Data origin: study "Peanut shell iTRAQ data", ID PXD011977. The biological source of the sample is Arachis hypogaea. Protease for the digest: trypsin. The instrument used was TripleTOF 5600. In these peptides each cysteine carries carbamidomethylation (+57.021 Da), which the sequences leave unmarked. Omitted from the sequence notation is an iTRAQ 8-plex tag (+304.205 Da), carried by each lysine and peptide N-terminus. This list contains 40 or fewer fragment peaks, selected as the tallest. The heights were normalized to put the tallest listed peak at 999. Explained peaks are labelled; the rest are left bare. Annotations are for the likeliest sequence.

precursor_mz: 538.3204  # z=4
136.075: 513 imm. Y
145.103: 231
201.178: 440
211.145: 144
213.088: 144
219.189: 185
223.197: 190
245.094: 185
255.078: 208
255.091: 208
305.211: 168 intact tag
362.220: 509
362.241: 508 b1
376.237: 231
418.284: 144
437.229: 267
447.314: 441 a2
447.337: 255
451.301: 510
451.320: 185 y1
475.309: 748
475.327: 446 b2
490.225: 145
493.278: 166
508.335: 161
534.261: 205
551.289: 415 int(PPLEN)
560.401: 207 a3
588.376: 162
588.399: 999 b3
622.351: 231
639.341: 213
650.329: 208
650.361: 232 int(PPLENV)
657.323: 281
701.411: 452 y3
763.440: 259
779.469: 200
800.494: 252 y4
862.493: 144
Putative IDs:
* GLLPPLENVIVYSK (high, 90%)
Precursor mass error: -20.8 ppm; Intensity explained: 41%; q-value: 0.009; Order not fixed by the main ion series: P4-I10, Y12-S13